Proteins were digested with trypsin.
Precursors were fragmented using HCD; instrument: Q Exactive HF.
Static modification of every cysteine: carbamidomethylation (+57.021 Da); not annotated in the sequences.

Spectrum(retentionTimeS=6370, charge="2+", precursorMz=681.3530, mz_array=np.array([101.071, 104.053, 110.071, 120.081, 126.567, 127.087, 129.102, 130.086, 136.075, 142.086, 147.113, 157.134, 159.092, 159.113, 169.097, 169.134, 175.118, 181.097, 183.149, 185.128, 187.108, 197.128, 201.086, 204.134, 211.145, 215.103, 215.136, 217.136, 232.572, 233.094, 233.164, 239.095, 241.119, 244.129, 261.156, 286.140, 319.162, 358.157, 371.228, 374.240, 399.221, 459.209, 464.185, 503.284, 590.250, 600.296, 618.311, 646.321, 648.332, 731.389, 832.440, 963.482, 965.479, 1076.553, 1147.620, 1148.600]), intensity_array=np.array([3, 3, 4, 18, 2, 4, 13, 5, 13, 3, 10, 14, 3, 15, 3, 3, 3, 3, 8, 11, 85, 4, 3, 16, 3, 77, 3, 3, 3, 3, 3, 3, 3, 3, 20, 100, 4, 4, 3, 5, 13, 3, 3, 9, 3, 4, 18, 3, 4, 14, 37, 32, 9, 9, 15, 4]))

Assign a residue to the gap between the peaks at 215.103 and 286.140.
Gap 71.037: alanine (A), residue mass 71.037.

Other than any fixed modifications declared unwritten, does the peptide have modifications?
No modification to report.

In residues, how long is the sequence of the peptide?
It contains 12 residues.

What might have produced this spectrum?
1) DVALMTIDEINK, probability 99%

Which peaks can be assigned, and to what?
y1 at 147.113, y2 at 261.156, y3 at 374.240, y4 at 503.284, y5 at 618.311, y6 at 731.389, y7 at 832.440, y8 at 963.482, b2 at 215.103, b3 at 286.140, b4 at 399.221, y1-H2O at 129.102, y1-NH3 at 130.086, y2-NH3 at 244.129, y5-H2O at 600.296, a2 at 187.108, a4 at 371.228, int(AL-CO) at 157.134, int(AL) at 185.128, int(MT) at 233.094, int(TIDE) at 459.209, Imm-M at 104.053